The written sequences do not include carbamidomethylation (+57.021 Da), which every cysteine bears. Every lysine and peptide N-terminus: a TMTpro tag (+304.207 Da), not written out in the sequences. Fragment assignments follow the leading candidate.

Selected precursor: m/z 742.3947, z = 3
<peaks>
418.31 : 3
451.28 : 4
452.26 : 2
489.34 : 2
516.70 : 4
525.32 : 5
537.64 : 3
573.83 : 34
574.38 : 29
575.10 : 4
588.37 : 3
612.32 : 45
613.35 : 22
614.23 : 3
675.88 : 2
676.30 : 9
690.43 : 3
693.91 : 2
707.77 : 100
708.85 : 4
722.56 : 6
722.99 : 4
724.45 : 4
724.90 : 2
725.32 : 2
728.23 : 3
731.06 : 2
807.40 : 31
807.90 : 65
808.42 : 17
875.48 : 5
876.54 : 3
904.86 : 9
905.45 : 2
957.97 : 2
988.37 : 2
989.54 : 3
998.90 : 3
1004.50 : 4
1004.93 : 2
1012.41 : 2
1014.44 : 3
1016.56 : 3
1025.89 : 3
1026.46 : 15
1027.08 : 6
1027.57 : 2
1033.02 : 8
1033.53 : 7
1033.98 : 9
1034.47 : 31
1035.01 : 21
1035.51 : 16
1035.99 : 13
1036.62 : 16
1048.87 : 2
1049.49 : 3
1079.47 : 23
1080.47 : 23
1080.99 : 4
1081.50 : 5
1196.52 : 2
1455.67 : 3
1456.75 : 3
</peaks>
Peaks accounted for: 612.32: y5+; 1079.47: y10+; 676.30: y12++ +RD; 904.86: y17++; 418.31: b1+ +I; 489.34: b2+ +A; 588.37: b3+ +V; 875.48: b6+ +SAE; 573.83: b8++ +RD; 807.90: b13++; 1026.46: b17++; 613.35: y5+ isotope; 876.54: b6+ isotope
Possible sequences:
1) IAVSAERDPAALDWGGHR [99%]
Elemental formula: C91[13C]7H154N28[15N]2O29; Explained intensity: 35%; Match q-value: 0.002; Source protein: NAD-dependent glyceraldehyde-3-phosphate dehydrogenase (KY5_7208, A0A291QL37); Residues: 75-92; Protein's organism: Streptomyces formicae; Stretches of unproven order: S4-E6, R7-D8, P9-D13, W14-H17

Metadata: Sample: Streptomyces formicae. Conditions of this sample: material: whole-cell biomass; medium: SFM agar; time: 5 days growth. Digestion protease: trypsin. Which instrument and fragmentation? Orbitrap Eclipse and CID. Fragment masses are of low resolution, good to about 0.5 m/z.